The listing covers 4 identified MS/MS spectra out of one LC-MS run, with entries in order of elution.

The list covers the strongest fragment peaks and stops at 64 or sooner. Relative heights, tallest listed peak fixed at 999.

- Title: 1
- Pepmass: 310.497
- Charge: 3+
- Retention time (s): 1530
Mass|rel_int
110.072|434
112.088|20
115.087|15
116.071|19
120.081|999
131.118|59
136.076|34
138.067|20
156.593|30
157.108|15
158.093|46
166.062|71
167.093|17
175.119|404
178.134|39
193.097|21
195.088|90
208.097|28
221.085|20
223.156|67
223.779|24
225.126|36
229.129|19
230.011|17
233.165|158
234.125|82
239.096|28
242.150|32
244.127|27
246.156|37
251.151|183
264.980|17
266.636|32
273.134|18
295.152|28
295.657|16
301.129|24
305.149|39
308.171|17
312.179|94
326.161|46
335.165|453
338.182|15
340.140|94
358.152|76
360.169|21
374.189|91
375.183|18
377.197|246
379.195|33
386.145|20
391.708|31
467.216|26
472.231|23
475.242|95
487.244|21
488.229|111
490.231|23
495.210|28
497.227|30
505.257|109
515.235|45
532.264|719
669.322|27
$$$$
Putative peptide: FLHGYHR
Assignment confidence: high, 99%
Close rivals: n/a
Marked peaks: 120.081 = Imm-F; 532.264 = y4; 335.165 = y5^2; 110.072 = Imm-H; 175.119 = y1; 251.151 = LH internal; 233.165 = a2; 475.242 = y3; 312.179 = y2; 195.088 = HG internal; 358.152 = HGY internal; 223.156 = LH-CO internal; 158.093 = y1-NH3; 515.235 = y4-NH3; 136.076 = Imm-Y; 266.636 = y4^2; 391.708 = y6^2; 156.593 = y2^2; 295.152 = y2-NH3; 495.210 = HGYH internal; 669.322 = y5; 223.779 = y5^3; 301.129 = YH internal; 112.088 = Imm-R-NH3; 273.134 = YH-CO internal; 167.093 = HG-CO internal; 308.171 = LHG internal; 157.108 = y1-H2O

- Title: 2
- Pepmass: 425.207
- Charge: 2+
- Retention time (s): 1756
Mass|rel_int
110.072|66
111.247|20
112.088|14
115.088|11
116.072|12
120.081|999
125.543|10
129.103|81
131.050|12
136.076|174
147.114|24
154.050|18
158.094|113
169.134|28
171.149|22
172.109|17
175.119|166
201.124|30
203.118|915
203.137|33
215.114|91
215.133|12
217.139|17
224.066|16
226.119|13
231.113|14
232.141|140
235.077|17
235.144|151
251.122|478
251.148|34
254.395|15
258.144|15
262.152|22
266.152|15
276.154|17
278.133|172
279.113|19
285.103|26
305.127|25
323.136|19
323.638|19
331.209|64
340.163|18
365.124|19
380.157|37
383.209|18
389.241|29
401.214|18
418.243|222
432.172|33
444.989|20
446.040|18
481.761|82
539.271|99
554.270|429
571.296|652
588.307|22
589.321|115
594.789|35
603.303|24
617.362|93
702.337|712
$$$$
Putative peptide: FMH[+15.9949]SVGR
Assignment confidence: fairly high, 85%
Close rivals: FM[+15.9949]HSVGR (very low, 10%)
The fragments leave the site open.
Marked peaks (first sequence): 120.081 = Imm-F; 702.337 = y6; 571.296 = y5; 251.122 = a2; 554.270 = y5-NH3; 418.243 = y4; 175.119 = y1; 232.141 = y2; 158.094 = y1-NH3; 215.114 = y2-NH3; 110.072 = Imm-H; 331.209 = y3; 432.172 = b3; 285.103 = MH[+15.9949] internal; 340.163 = H[+15.9949]SV internal; 401.214 = y4-NH3; 112.088 = Imm-R-NH3

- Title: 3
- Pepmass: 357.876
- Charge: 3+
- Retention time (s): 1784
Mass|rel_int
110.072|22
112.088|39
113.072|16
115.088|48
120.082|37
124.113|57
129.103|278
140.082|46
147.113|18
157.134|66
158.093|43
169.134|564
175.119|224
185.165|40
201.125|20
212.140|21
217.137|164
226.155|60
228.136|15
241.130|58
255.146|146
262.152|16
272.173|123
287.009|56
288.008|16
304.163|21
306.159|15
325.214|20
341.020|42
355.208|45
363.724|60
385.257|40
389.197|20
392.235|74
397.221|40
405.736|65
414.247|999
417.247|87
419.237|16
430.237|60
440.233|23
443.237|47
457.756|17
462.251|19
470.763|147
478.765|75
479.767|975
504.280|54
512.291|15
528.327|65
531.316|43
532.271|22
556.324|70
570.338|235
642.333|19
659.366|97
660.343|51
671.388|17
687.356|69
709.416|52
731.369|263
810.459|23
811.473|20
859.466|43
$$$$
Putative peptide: LMTRGQLPR
Assignment confidence: high, 99%
Close rivals: n/a
Marked peaks: 414.247 = y7^2; 479.767 = y8^2; 570.338 = y5; 175.119 = y1; 217.137 = a2; 470.763 = y8-H2O^2; 255.146 = y2-NH3; 272.173 = y2; 659.366 = a6; 687.356 = b6; 405.736 = y7-NH3^2; 363.724 = y6^2; 709.416 = y6-NH3; 443.237 = TRGQ internal; 355.208 = y6-NH3^2; 158.093 = y1-NH3; 385.257 = y3; 112.088 = Imm-R-NH3; 810.459 = y7-NH3; 389.197 = MTR internal

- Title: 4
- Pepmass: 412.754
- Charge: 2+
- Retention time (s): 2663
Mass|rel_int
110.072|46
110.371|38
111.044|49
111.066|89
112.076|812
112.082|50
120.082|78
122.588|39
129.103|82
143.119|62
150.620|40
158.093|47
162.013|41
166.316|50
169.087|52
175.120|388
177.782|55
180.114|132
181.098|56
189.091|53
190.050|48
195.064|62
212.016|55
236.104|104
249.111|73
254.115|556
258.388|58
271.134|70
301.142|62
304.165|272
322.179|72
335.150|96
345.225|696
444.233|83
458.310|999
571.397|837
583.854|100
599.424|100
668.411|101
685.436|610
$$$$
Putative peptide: [+42.0106]-PNILGLR
Assignment confidence: high, 99%
Close rivals: n/a
Marked peaks: 458.310 = y4; 571.397 = y5; 112.076 = a1; 345.225 = y3; 685.436 = y6; 254.115 = b2; 175.120 = y1; 236.104 = b2-H2O; 668.411 = y6-NH3; 158.093 = y1-NH3

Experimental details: Biological source: Homo sapiens. enzyme=trypsin. Which fragmentation method? HCD.